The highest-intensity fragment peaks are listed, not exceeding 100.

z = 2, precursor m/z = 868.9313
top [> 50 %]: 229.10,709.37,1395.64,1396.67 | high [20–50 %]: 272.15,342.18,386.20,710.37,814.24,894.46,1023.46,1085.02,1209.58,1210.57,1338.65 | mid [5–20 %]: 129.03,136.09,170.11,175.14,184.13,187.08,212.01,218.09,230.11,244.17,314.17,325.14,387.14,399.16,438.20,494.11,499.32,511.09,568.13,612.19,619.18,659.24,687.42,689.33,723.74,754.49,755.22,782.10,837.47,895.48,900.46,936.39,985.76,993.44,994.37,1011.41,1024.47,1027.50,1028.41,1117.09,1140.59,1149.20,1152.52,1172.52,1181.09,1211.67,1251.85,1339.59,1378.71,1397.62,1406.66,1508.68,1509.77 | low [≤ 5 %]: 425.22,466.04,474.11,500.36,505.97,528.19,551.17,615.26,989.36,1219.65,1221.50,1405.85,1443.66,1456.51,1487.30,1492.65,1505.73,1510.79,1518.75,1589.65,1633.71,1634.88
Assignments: 175.14 y1; 212.01 b2-NH3; 229.10 b2; 272.15 y2; 314.17 a3; 325.14 b3-NH3; 342.18 b3; 386.20 y3; 387.14 y3 isotope; 399.16 b4; 499.32 y4; 511.09 b5-NH3; 528.19 b5; 568.13 b6-NH3; 689.33 y13-H2O++; 709.37 y6; 710.37 y6 isotope; 755.22 y14++; 837.47 y7; 894.46 y8; 895.48 y8 isotope; 900.46 b9; 1011.41 b10-NH3; 1023.46 y9; 1024.47 y9 isotope; 1028.41 b10; 1152.52 y10; 1209.58 y11; 1210.57 y11 isotope; 1221.50 b12-NH3; 1338.65 y12; 1339.59 y12 isotope; 1378.71 y13-NH3; 1395.64 y13; 1396.67 y13 isotope; 1508.68 y14; 1509.77 y14 isotope
Leading candidate: NNIGEGEEGQPLINPR, 0.99
Calculated mass: 1735.8489 Da
Precursor error: -0.5 ppm
Bonds covered: 13 of 15
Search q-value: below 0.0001
Protein match: E3 ubiquitin-protein ligase (rnf146.L, A0A974HJJ1)
Residues the ladder does not order: P11-L12

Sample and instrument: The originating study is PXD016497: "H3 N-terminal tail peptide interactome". This one is from Xenopus laevis. Recorded for this sample: material: egg extract; extract: biotinylated H3.3 N-terminal tail peptide pull-down, streptavidin beads. Enzyme: trypsin. Instrument: Orbitrap Fusion (fragmentation by HCD). MS2 resolution: low (0.5 m/z tolerance).